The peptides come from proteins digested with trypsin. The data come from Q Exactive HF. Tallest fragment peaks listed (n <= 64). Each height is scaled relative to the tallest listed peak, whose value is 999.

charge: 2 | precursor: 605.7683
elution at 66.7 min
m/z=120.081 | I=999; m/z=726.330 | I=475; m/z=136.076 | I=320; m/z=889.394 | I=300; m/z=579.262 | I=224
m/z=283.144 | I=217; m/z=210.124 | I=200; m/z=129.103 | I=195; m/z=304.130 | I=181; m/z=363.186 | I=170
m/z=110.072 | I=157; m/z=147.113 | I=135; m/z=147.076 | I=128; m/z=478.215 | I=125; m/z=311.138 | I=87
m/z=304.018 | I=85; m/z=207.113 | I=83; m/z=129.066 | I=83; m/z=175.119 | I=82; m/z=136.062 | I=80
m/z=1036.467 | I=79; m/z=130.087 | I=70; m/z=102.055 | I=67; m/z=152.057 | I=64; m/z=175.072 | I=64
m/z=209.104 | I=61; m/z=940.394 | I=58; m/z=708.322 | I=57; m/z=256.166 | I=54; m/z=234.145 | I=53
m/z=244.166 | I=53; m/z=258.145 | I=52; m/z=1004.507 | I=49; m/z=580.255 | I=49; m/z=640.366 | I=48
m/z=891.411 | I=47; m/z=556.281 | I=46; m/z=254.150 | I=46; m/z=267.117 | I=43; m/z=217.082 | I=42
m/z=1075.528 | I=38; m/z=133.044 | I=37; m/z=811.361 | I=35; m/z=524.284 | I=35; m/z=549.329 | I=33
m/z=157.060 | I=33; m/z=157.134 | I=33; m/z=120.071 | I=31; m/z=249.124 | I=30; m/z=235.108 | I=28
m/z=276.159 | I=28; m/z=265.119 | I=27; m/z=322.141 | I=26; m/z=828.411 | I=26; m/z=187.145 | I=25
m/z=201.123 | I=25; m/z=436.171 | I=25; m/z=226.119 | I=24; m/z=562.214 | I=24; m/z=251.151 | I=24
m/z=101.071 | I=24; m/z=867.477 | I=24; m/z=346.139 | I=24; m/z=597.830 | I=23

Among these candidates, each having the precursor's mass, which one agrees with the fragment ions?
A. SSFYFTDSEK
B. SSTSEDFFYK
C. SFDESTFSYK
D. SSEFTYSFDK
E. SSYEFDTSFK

Option A. Matched b and y ions per candidate: 10 for A, 3 for B, 2 for C, 3 for D and 3 for E.

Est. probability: 99%
Explained peaks:
y1	147.113
y2	276.159
y3	363.186
y4	478.215
y5	579.262
y6	726.330
y7	889.394
y8	1036.467
b2	175.072
b3	322.141
y1-H2O	129.103
y1-NH3	130.087
y2-H2O	258.145
y6-H2O	708.322
b2-H2O	157.060
b3-H2O	304.130
a2	147.076
internal SF-CO	207.113
internal TD	217.082
internal SF	235.108
internal FT	249.124
internal FY-CO	283.144
internal FY	311.138
immonium E	102.055
immonium F	120.081
immonium Y	136.076